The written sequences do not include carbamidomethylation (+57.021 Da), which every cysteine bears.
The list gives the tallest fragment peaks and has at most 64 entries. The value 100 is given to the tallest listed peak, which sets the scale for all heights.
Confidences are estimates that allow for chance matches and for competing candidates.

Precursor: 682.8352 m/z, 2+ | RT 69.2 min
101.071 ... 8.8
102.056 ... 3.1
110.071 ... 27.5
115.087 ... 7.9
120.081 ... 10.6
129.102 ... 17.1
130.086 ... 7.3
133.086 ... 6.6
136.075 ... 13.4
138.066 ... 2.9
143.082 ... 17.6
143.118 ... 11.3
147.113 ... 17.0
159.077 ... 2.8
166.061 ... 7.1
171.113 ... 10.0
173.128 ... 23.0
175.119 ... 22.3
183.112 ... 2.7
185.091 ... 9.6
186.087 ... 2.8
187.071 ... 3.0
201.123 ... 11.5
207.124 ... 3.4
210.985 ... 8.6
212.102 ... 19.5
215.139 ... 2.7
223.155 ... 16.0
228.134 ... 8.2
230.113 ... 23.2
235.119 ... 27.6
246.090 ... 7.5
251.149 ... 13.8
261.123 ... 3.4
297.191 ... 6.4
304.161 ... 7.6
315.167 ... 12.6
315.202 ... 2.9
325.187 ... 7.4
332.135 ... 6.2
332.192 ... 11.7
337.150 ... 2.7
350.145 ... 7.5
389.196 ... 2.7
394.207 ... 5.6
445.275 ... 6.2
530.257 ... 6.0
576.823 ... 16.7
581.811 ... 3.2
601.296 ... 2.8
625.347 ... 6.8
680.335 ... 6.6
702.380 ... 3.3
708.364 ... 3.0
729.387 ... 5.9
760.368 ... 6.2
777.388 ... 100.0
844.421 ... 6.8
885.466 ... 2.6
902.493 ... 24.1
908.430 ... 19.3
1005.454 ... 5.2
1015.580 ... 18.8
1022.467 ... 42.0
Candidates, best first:
- AASINMPYVNER - 99%
Mods: none
Chemical formula: C58H93N17O19S
Monoisotopic mass: 1363.6554 Da
Error: +0.3 ppm
Explained intensity: 51%
Bond coverage: 8 of 11
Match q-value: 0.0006
Residues the ladder does not order: Y8-N10
What each peak is:
101.071 ... 8.8 (?)
102.056 ... 3.1 (imm. E)
110.071 ... 27.5 (?)
115.087 ... 7.9 (a2)
120.081 ... 10.6 (?)
129.102 ... 17.1 (?)
130.086 ... 7.3 (?)
133.086 ... 6.6 (?)
136.075 ... 13.4 (imm. Y)
138.066 ... 2.9 (?)
143.082 ... 17.6 (b2)
143.118 ... 11.3 (?)
147.113 ... 17.0 (?)
159.077 ... 2.8 (int AS)
166.061 ... 7.1 (?)
171.113 ... 10.0 (?)
173.128 ... 23.0 (int SI-CO)
175.119 ... 22.3 (y1)
183.112 ... 2.7 (int SI-H2O)
185.091 ... 9.6 (?)
186.087 ... 2.8 (?)
187.071 ... 3.0 (?)
201.123 ... 11.5 (int SI)
207.124 ... 3.4 (?)
210.985 ... 8.6 (?)
212.102 ... 19.5 (b3-H2O)
215.139 ... 2.7 (?)
223.155 ... 16.0 (?)
228.134 ... 8.2 (int IN)
230.113 ... 23.2 (b3)
235.119 ... 27.6 (?)
246.090 ... 7.5 (int NM)
251.149 ... 13.8 (?)
261.123 ... 3.4 (int PY)
297.191 ... 6.4 (?)
304.161 ... 7.6 (y2)
315.167 ... 12.6 (int SIN)
315.202 ... 2.9 (?)
325.187 ... 7.4 (b4-H2O)
332.135 ... 6.2 (?)
332.192 ... 11.7 (?)
337.150 ... 2.7 (?)
350.145 ... 7.5 (?)
389.196 ... 2.7 (y6++)
394.207 ... 5.6 (?)
445.275 ... 6.2 (?)
530.257 ... 6.0 (?)
576.823 ... 16.7 (?)
581.811 ... 3.2 (?)
601.296 ... 2.8 (?)
625.347 ... 6.8 (?)
680.335 ... 6.6 (y5)
702.380 ... 3.3 (?)
708.364 ... 3.0 (?)
729.387 ... 5.9 (?)
760.368 ... 6.2 (y6-NH3)
777.388 ... 100.0 (y6)
844.421 ... 6.8 (?)
885.466 ... 2.6 (?)
902.493 ... 24.1 (?)
908.430 ... 19.3 (y7)
1005.454 ... 5.2 (y8-NH3)
1015.580 ... 18.8 (?)
1022.467 ... 42.0 (y8)

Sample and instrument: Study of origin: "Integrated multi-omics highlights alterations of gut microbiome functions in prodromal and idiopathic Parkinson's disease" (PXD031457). Sample conditions: organism: human gut metagenome; material: feces. Proteins were digested with trypsin. The instrument was Q Exactive HF.